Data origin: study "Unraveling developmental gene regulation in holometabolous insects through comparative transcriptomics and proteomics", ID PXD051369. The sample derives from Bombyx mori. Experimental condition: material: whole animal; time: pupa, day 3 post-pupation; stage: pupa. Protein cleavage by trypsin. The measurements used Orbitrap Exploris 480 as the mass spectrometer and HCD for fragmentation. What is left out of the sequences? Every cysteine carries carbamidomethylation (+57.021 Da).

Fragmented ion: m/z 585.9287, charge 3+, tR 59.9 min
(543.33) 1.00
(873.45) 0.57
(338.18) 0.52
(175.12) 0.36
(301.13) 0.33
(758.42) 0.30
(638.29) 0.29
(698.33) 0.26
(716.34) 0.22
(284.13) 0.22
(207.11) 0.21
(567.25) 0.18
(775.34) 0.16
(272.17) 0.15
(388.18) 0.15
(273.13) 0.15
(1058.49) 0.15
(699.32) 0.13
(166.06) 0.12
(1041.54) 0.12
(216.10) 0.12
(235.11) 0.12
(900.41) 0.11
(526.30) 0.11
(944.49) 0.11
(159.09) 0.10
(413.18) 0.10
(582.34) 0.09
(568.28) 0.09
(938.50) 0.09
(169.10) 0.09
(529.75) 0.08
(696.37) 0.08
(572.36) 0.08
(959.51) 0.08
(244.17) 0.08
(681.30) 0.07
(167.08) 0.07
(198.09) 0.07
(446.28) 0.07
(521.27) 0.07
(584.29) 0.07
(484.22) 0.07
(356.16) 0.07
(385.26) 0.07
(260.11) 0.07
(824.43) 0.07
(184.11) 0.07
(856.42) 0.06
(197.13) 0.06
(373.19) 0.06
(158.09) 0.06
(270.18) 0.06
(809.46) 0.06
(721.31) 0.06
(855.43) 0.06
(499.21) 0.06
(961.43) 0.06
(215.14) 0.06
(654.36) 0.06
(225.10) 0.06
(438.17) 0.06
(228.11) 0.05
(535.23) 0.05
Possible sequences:
1. YHSFYPWHAGGDYR | 99%
Mods: none | Precursor mass error: +3.0 ppm | Share of listed intensity explained: 32% | Bond coverage: 9 of 13 | From protein: Inositol oxygenase (100101177, Q1HPR7) | Position in protein: 227-240
Peaks accounted for: y1-NH3 at 158.09 | immonium W at 159.09 | y1 at 175.12 | a2 at 273.13 | y5^2 at 284.13 | b2 at 301.13 | y2 at 338.18 | y7^2 at 388.18 | y9^2 at 529.75 | b4 at 535.23 | y5 at 567.25 | y6 at 638.29 | y7 at 775.34 | y8 at 961.43 | y9 at 1058.49
Likely also present: QMLGATNPADSQPGTIR, 3+, precursor 586.29. Ions: b2 at 260.11 | b3 at 373.19 | y5 at 543.33 | b7 at 716.34 | y8 at 873.45 | y9 at 944.49